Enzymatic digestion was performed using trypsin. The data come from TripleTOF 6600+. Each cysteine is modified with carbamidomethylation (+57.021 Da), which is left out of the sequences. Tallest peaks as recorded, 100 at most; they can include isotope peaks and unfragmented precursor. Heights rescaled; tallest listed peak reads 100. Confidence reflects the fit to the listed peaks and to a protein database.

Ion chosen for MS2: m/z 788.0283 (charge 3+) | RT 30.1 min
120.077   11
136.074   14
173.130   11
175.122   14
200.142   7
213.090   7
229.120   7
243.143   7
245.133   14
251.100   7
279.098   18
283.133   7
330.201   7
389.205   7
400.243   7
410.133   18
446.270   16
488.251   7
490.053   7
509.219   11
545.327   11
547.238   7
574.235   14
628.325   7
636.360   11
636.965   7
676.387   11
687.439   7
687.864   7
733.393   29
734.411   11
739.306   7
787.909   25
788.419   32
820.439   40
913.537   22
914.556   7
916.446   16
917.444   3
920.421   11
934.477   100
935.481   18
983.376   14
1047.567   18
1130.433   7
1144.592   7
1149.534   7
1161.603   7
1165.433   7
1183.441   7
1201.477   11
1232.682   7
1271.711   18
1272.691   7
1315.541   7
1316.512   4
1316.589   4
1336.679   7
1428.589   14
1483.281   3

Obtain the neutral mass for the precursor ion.
Result 2361.063 Da; calc: (m/z − 1.00728) × 3.

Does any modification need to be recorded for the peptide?
No modifications to list.

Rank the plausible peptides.
YDMVTEEDFANINSGMVATVR (almost certain)

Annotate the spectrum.
mz,ion
175.122,y1
446.270,y4
676.387,y6
733.393,y7
820.439,y8
934.477,y9
1047.567,y10
1161.603,y11
279.098,b2
410.133,b3
739.306,b6
983.376,b8
1130.433,b9
1201.477,b10
1315.541,b11
1428.589,b12
1144.592,y11-17
1183.441,b10-18
251.100,a2
136.074,immonium Y
935.481,y9 13C

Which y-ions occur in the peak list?
y1, y4, y6, y7, y8, y9, y10 and y11.

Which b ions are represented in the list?
b2, b3, b6, b8, b9, b10, b11 and b12.